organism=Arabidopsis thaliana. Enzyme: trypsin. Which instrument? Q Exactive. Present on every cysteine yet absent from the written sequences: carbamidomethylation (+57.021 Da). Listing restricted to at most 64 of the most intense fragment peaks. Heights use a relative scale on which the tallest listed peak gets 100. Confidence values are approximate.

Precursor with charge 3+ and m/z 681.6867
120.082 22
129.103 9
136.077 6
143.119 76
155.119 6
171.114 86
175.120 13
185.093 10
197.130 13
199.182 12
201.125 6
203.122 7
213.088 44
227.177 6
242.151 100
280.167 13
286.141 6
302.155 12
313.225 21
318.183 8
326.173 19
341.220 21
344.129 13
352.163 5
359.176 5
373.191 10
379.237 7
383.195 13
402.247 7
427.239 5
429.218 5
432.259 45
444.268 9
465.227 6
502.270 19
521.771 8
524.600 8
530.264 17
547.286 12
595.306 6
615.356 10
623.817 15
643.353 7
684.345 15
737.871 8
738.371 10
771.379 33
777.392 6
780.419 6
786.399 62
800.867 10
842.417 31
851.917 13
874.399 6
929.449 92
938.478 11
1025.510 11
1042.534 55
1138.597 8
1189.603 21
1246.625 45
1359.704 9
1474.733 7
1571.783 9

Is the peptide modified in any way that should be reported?
No.

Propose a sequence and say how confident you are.
GLAVMPDLGFLSASHDGSIR
Estimated confidence: 0.99

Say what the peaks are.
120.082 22 immonium F
129.103 9 unassigned
136.077 6 unassigned
143.119 76 a2
155.119 6 unassigned
171.114 86 b2
175.120 13 y1
185.093 10 int PD-CO
197.130 13 unassigned
199.182 12 unassigned
201.125 6 int LS
203.122 7 unassigned
213.088 44 int PD
227.177 6 unassigned
242.151 100 b3
280.167 13 unassigned
286.141 6 int DLG
302.155 12 int AVM
313.225 21 a4
318.183 8 int LGF
326.173 19 int PDL
341.220 21 b4
344.129 13 int MPD
352.163 5 unassigned
359.176 5 unassigned
373.191 10 unassigned
379.237 7 unassigned
383.195 13 int PDLG
402.247 7 unassigned
427.239 5 unassigned
429.218 5 unassigned
432.259 45 y4
444.268 9 unassigned
465.227 6 y9²⁺
502.270 19 unassigned
521.771 8 y10²⁺
524.600 8 unassigned
530.264 17 y5-NH3
547.286 12 y5
595.306 6 y11²⁺
615.356 10 unassigned
623.817 15 y12²⁺
643.353 7 int PDLGFL
684.345 15 b7
737.871 8 y14²⁺
738.371 10 y14²⁺+i
771.379 33 y7
777.392 6 y15-H2O²⁺
780.419 6 unassigned
786.399 62 y15²⁺
800.867 10 unassigned
842.417 31 y8
851.917 13 y16²⁺
874.399 6 unassigned
929.449 92 y9
938.478 11 unassigned
1025.510 11 y10-NH3
1042.534 55 y10
1138.597 8 unassigned
1189.603 21 y11
1246.625 45 y12
1359.704 9 b14
1474.733 7 y14
1571.783 9 y15